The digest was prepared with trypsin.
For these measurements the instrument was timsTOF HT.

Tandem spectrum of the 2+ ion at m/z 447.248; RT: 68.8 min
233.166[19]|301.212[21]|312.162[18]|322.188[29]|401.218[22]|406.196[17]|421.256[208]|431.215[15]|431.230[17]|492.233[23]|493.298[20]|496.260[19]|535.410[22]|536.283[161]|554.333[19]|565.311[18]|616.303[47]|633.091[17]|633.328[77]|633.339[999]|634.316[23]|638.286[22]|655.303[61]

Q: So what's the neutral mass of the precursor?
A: 892.481 Da, i.e. (m/z − 1.00728) × 2.

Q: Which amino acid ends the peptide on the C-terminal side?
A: R (arginine).

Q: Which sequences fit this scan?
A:
1) FIPDVFR (prob. 98%)

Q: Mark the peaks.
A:
ion	m/z
a2	233.17
y2	322.19
y3	421.26
y4	536.28
y5-17	616.30
y5	633.34

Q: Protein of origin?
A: Baseplate (A0A6M4B767, Pseudomonas phage), residues 130 to 136.

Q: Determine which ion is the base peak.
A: m/z 633.339 is labelled y5, which refers to the last 5 residues (PDVFR), charge 1+.

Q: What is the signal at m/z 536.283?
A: m/z 536.283 is identified as y4, representing the last 4 residues (DVFR), charge 1+.